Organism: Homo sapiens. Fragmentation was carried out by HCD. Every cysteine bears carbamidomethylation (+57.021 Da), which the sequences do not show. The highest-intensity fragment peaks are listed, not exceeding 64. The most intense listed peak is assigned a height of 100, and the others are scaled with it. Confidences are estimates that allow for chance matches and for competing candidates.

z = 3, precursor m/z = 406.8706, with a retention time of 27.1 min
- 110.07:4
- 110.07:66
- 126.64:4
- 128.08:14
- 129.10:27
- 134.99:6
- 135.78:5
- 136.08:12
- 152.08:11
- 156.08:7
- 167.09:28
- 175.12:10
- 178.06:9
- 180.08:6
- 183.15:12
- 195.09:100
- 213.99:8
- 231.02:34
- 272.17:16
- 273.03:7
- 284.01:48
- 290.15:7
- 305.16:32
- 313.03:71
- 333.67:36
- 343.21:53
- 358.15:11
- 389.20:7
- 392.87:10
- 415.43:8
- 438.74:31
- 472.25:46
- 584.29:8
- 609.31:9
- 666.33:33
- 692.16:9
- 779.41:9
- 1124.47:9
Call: [Acetyl]-HYPIGHEAPR
Estimated confidence: probable, 90%
Could also be: none found
Modifications: acetylation on the N-terminus; Molecular formula: C55H79N17O15; Calculated monoisotopic mass: 1217.5942 Da; Precursor error: -3.4 ppm; Bond coverage: 9 of 9; Observed mass: 1217.590 Da; Residues the ladder does not order: none
Assignments: 175.12 is y1 | 272.17 is y2 | 343.21 is y3 | 472.25 is y4 | 609.31 is y5 | 305.16 is y5(2+) | 666.33 is y6 | 333.67 is y6(2+) | 779.41 is y7 | 438.74 is y8(2+) | 180.08 is b1 | 152.08 is a1 | 167.09 is GH-CO internal | 195.09 is GH internal | 110.07 is H immonium | 136.08 is Y immonium